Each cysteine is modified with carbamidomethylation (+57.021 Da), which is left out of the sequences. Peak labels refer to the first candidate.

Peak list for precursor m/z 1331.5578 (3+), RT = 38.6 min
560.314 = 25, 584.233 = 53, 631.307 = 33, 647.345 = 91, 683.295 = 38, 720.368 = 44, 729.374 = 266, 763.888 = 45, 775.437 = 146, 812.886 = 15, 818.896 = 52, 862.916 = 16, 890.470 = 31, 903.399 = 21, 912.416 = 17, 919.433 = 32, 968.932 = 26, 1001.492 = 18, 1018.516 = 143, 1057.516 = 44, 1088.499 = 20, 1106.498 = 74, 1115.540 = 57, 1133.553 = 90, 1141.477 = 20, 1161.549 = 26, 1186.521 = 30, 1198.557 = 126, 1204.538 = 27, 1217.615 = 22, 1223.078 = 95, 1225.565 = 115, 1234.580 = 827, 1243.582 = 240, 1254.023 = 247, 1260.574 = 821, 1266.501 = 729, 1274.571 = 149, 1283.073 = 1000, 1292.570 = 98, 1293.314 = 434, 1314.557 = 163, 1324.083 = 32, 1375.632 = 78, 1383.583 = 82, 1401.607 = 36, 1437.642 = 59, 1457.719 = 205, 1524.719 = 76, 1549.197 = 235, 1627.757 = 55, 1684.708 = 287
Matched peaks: y5+ = 560.314 | y6+ +S = 647.345 | y7+ +K = 775.437 | y8+ +D = 890.470 | y9+ +Q = 1018.516 | y10+ +D = 1133.553 | y11++ +Q = 631.307 | y13+ +PV = 1457.719 | y13++ = 729.374 | y14++ +S(ph) = 812.886 | b9+ = 919.433 | b12+ +EHE = 1314.557 | b13+ +S = 1401.607 | b16+ +PAD = 1684.708 | y9-NH3+ = 1001.492 | y10-H2O+ = 1115.540 | y11-H2O+ = 1243.582 | y13-H2O++ = 720.368 | y14-H3PO4++ = 763.888 | b6-H2O+ = 584.233 | b7-H2O+ = 683.295 | b13-H2O+ = 1383.583
Assignment: EGETQGVAFEHESPADFQNS(ph)QS(ph)PVQDQDKSQLSGR
Est. probability: 75%
Could also be: EGETQGVAFEHES(ph)PADFQNSQS(ph)PVQDQDKSQLSGR, 10%
These differ only in where the modification sits.
Measured neutral mass: 3991.652 Da

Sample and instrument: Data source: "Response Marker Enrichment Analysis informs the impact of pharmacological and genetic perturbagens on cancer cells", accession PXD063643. Sample source (organism): Homo sapiens. Proteins were proteolysed with trypsin. Instrument = Q Exactive.